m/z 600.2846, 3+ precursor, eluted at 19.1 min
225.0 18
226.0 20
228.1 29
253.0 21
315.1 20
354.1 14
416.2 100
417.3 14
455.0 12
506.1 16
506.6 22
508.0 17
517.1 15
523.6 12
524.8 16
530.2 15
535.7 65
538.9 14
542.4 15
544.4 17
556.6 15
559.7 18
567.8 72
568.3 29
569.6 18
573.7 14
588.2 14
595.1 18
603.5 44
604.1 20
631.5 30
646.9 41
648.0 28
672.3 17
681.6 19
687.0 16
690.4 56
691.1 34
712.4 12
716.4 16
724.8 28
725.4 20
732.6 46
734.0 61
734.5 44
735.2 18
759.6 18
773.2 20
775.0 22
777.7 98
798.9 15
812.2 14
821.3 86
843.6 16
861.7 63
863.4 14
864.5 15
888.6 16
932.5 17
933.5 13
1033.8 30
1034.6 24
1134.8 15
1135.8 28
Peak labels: [(416.2, "y(4)"), (544.4, "y(5) +K"), (631.5, "y(6) +S"), (732.6, "y(7) +T"), (861.7, "y(8) +E"), (932.5, "y(9) +A"), (1033.8, "y(10) +T"), (1134.8, "y(11) +T"), (567.8, "y(11) 2+"), (603.5, "y(12) 2+ +A"), (646.9, "y(13) 2+ +S"), (690.4, "y(14) 2+ +S"), (734.0, "y(15) 2+ +S"), (777.7, "y(16) 2+ +S"), (821.3, "y(17) 2+ +S"), (864.5, "y(18) 2+ +S"), (417.3, "y(4) isotope"), (1034.6, "y(10) isotope")]
Interpretation: ASSSSSSATTAETSKPSGR
Probability: 0.99
PTMs: none
Formula: C69H119N23O33
Calculated mass: 1797.8341 Da
Bond coverage: 15 of 18
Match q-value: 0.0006
Peptide ends: one end was not made by the enzyme

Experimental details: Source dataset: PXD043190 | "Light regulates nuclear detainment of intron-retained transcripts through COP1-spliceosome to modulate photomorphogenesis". Derived from Arabidopsis thaliana. Conditions of this sample: genotype: DCS4 overexpression (Flag tag); treatment: immunoprecipitation bait DCS4 (Flag tag). Enzyme used for proteolysis: trypsin. The measurements used Orbitrap Fusion as the mass spectrometer and HCD for fragmentation. Fragment m/z values are accurate only to about 0.5.